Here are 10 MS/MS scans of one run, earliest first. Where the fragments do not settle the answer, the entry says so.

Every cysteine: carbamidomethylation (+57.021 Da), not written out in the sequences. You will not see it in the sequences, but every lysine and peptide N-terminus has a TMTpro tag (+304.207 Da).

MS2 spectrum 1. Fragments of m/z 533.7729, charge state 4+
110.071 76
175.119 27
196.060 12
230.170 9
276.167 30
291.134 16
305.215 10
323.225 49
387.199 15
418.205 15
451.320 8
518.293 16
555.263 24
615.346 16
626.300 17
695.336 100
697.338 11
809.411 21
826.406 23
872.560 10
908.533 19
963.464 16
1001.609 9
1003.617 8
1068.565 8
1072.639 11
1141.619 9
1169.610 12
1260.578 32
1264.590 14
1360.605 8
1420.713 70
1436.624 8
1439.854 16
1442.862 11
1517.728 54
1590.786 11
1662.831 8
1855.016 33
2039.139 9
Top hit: unidentified

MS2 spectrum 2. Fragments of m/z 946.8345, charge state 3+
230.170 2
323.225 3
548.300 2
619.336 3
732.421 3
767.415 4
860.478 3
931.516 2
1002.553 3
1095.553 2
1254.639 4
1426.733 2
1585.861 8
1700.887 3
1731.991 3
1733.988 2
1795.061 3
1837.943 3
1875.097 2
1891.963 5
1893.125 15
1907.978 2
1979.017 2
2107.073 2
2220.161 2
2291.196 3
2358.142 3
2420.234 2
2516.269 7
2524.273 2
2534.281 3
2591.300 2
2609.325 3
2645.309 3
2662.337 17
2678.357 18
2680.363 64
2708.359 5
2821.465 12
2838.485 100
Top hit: none found

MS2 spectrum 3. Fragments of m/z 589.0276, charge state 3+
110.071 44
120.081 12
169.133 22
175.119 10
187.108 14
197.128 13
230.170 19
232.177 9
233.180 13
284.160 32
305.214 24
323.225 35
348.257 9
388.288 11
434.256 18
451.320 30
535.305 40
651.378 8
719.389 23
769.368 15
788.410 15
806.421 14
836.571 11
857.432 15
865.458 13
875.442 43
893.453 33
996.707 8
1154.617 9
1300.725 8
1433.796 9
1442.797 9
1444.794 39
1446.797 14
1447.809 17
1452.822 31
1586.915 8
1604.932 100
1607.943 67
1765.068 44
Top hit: none found

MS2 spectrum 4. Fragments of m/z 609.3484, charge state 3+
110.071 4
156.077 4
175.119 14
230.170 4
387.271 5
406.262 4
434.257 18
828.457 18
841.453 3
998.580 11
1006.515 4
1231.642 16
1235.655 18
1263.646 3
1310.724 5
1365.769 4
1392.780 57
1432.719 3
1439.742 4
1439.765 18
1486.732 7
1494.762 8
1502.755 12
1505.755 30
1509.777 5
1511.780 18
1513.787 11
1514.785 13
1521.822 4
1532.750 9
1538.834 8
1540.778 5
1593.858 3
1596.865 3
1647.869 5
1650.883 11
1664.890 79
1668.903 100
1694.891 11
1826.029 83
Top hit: unknown

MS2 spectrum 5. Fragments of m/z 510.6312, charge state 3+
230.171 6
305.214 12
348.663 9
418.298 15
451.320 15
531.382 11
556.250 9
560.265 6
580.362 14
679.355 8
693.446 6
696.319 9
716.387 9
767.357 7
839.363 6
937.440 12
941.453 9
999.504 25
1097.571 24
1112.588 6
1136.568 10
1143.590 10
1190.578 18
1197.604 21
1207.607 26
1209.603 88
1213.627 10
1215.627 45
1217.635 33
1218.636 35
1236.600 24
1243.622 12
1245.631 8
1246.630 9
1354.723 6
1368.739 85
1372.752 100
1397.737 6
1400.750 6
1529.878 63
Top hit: unassigned

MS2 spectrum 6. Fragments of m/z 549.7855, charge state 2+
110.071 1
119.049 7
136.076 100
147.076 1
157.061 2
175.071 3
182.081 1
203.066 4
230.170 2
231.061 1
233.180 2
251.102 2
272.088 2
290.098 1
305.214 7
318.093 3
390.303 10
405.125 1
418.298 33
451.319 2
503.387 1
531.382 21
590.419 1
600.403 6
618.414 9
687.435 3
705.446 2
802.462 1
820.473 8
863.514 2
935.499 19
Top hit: unknown

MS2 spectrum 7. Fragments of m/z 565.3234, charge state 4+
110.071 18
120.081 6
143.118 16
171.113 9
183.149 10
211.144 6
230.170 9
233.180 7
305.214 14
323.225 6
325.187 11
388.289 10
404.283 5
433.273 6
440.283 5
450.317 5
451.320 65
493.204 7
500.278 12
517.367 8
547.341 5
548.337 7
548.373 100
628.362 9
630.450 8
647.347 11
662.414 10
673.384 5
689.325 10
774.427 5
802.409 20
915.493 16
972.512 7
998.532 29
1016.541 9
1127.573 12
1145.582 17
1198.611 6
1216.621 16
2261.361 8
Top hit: no peptide assigned

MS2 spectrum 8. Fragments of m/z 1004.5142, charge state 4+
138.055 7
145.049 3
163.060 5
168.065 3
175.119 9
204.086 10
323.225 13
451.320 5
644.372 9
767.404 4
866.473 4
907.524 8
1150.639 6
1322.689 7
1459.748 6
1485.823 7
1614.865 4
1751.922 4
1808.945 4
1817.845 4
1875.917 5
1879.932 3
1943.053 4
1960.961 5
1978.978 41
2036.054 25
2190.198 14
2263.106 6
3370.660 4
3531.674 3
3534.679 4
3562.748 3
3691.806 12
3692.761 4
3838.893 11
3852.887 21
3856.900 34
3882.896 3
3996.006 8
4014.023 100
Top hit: no peptide assigned

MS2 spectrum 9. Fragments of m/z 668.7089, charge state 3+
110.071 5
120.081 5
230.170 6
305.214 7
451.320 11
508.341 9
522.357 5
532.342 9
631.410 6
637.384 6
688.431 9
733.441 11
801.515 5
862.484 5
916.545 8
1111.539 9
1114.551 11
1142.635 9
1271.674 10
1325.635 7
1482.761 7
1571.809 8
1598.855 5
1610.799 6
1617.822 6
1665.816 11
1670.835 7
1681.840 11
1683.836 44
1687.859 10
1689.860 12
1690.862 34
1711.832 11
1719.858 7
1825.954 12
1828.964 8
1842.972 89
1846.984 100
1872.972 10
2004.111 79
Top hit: no peptide assigned

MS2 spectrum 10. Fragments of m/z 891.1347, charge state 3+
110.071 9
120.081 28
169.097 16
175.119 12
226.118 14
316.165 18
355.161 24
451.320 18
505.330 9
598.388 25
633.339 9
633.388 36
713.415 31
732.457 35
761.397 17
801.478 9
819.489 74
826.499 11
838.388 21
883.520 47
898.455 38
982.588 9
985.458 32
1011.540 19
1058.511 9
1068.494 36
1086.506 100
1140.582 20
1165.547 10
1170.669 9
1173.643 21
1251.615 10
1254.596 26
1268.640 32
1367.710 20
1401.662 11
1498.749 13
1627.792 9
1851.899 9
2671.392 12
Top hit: no confident match

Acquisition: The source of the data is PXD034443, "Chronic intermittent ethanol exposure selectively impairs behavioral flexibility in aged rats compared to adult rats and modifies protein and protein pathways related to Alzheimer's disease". Organism(s): Rattus norvegicus. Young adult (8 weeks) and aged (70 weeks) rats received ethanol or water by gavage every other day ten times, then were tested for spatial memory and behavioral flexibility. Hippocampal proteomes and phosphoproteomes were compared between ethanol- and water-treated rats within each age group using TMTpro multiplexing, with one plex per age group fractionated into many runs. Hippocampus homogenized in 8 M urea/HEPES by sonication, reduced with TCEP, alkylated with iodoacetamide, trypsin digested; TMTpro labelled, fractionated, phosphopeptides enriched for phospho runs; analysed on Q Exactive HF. Recorded for this sample: material: hippocampus; time: aged (70 weeks old at start); tmt mix: ethanol gavage and water gavage rats; fraction: 17. Cleavage enzyme: trypsin. The instrument in this experiment was Q Exactive HF.